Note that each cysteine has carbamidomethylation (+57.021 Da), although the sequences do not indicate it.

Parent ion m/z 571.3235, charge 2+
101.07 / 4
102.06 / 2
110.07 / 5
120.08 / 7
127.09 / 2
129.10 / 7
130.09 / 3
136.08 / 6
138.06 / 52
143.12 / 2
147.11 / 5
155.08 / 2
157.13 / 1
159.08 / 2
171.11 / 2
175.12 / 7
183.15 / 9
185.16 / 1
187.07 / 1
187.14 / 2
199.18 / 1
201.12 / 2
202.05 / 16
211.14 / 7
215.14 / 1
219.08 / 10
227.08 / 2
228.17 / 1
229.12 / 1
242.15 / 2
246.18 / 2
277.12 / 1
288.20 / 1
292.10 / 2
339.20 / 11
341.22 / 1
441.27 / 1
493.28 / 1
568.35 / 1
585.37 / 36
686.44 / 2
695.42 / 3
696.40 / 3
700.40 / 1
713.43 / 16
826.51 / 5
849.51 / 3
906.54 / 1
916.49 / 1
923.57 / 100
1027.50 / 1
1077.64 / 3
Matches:
1. AM(+15.99)PLQPSILR (confidence 0.99)
Mods: oxidation on M2; Chemical formula: C50H88N14O14S; Precursor error: -0.1 ppm; Bond coverage: 6 of 9; Protein match: DNA polymerase delta subunit 2 (POLD2, P49005); Location: 100-109; Neutral mass: 1140.632 Da; Residues whose order the peaks leave open: A1-M2, P6-I8
Ion assignments: 101.07 = immonium Q, 155.08 = b2-CH4SO, 175.12 = y1, 183.15 = int. PL-CO, 201.12 = int. SI, 211.14 = int. PL, 219.08 = b2, 242.15 = int. LQ, 288.20 = y2, 339.20 = int. PLQ, 493.28 = b5-CH4SO, 568.35 = y5-NH3, 585.37 = y5, 695.42 = y6-H2O, 696.40 = y6-NH3, 713.43 = y6, 826.51 = y7, 906.54 = y8-NH3, 923.57 = y8

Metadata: The sample comes from Homo sapiens. Sample details: strain: HEK293; material: cell lysate pull-down (bound fraction); extract: nanotrap immunoprecipitation. The peptides come from proteins digested with trypsin. Instrument of acquisition: Q Exactive HF. Multiply charged fragments may be listed at their singly charged m/z, since the data were charge-deconvoluted.